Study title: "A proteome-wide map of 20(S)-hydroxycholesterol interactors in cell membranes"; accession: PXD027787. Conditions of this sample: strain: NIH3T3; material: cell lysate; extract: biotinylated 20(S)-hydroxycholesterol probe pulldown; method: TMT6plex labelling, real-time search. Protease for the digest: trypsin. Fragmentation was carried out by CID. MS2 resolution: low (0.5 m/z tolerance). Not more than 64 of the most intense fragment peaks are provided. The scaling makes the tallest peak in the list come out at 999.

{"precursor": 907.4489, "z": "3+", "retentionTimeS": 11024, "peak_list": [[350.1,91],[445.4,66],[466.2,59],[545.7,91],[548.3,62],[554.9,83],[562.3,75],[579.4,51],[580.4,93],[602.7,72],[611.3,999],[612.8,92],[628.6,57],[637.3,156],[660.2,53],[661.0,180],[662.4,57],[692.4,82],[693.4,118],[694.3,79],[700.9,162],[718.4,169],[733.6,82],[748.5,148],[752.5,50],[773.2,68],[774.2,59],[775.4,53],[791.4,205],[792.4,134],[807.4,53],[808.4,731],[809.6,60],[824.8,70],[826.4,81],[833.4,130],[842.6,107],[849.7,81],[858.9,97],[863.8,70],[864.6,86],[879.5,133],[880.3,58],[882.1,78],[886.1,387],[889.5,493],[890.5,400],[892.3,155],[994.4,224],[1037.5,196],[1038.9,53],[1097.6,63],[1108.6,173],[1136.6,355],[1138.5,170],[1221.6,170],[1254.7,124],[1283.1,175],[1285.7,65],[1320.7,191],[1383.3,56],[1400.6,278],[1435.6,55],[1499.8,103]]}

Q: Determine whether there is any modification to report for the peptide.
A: Yes, this peptide has a TMT 6/10/11-plex tag on the N-terminus and oxidation on M2.

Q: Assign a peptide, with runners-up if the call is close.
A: (+229.16)-FM(+15.99)IGNGENLVDFTFVENVVHGH
Confidence: very strong, 99%
Also possible: none

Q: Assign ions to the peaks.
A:
350.1,y3
548.3,y5
554.9,b8++
611.3,b9++
637.3,b3
661.0,b10++
662.4,y6
700.9,y12++
718.4,b11++
791.4,y7 or b5-NH3
807.4,y14++
808.4,b5
809.6,b5 isotope
833.4,b13-H2O++
842.6,b13++
890.5,y8
994.4,b7
1037.5,y9
1108.6,b8
1136.6,b18++
1138.5,y10
1221.6,b9
1254.7,b20++
1283.1,b21++
1285.7,y11
1320.7,b10
1400.6,y12
1435.6,b11
1499.8,y13

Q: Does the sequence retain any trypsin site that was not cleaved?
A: None.

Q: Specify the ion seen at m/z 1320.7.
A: It is b10 at m/z 1320.7: the first 10 residues (FMIGNGENLV), charge 1+.